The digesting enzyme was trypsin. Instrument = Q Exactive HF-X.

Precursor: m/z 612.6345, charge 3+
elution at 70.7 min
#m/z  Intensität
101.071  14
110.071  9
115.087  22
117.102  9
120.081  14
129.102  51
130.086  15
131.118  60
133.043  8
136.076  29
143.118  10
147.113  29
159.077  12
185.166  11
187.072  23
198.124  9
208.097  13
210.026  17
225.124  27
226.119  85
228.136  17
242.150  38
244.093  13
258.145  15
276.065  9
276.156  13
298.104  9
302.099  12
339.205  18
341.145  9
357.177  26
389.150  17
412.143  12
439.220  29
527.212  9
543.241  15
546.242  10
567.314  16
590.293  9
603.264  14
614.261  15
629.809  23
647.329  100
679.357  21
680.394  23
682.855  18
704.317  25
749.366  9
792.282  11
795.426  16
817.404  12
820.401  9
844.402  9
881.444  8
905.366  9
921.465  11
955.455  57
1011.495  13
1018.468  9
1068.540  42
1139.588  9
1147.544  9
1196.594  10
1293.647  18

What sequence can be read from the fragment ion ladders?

The precursor ion at m/z 612.6345 carries charge 3+, so its neutral mass is 1834.882 Da.

Series: y; read from: C-terminus; start: water plus a proton (19.018):
y1 147.113: +128.095 = K
y2 276.156: +129.043 = E
y3 439.220: +163.064 = Y
y4 567.314: +128.094 = K
y5 680.394: +113.080 = L/I
y6 795.426: +115.032 = D
y7 955.455: +160.029 = C(+57.02)
y8 1068.540: +113.085 = L/I
y9 1196.594: +128.054 = Q
y10 1293.647: +97.053 = P
Last y ion to MH+: 542.24 = residues not identified by this step

We read the b series from the N-terminus, starting from a proton (1.007):
b2 242.150: +241.143 = possibly L/I + Q (order not shown)
b3 357.177: +115.027 = D
b ion 543.241: +186.064 = possibly W, or A + D, or E + G (order not shown)
b ion 881.444: +338.203 = residues not identified by this step

These steps get as far as [241.143]D[186.064]PQLC[Carbamidomethyl]DLKYEK, leaving the gaps open. Read L as L or I.

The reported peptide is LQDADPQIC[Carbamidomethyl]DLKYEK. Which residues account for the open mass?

LQ weighs 241.143, for the gap of 241.143.
AD weighs 186.064, for the gap of 186.064.
Peptide mass: 1834.877 Da (calculated).

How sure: 99%
Interpreted peaks:
ion	m/z
immonium Q	101.071
y1-H2O	129.102
y1-NH3	130.086
immonium C(cam)	133.043
immonium Y	136.076
y1	147.113
int. DA-CO	159.077
int. DA	187.072
int. PQ-CO	198.124
b2-NH3	225.124
int. PQ	226.119
b2	242.150
int. QD	244.093
y2-H2O	258.145
int. C[Carbamidomethyl]D	276.065
y2	276.156
int. DAD	302.099
int. PQI	339.205
int. DPQ	341.145
b3	357.177
int. IC[Carbamidomethyl]D	389.150
y3	439.220
b5	543.241
y4	567.314
y9-NH3(2+)	590.293
int. PQIC[Carbamidomethyl]D	614.261
y10(2+)	647.329
y5	680.394
y6	795.426
b8	881.444
y7	955.455
y8	1068.540
y9	1196.594
y10	1293.647